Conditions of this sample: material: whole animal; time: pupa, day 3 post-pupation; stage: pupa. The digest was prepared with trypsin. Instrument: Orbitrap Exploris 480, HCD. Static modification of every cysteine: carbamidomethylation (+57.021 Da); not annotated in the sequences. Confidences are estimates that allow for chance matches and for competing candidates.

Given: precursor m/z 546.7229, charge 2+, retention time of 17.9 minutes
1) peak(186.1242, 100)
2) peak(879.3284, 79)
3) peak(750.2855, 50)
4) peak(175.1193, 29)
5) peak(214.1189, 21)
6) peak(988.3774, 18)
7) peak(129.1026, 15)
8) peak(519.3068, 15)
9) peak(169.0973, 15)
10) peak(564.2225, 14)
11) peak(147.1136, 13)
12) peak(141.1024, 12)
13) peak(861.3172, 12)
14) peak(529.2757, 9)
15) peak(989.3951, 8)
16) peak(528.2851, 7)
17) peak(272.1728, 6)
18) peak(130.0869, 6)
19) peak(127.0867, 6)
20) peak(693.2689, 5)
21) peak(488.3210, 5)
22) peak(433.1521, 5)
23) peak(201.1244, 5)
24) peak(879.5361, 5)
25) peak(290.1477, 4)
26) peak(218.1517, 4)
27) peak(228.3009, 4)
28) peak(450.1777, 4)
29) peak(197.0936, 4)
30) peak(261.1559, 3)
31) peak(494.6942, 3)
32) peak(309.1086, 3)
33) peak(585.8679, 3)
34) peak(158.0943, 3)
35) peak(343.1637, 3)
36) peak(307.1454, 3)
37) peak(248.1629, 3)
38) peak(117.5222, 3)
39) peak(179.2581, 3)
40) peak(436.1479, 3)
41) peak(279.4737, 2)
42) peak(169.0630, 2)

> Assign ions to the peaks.
* 175.1193 = y1
* 290.1477 = y2
* 450.1777 = y3
* 564.2225 = y4
* 693.2689 = y5
* 750.2855 = y6
* 879.3284 = y7
* 214.1189 = b2
* 343.1637 = b3
* 158.0943 = y1-17
* 433.1521 = y3-17
* 861.3172 = y7-18
* 197.0936 = b2-17
* 186.1242 = a2

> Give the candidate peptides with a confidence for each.
#1 NVEGENCDR - 99%

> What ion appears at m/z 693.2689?
The peak at m/z 693.2689 is the ion y5, which here means the last 5 residues (ENCDR), charge 1+.

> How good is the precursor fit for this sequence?
The expected m/z is 546.7224, making the error +1.0 ppm.

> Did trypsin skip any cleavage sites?
No site was missed.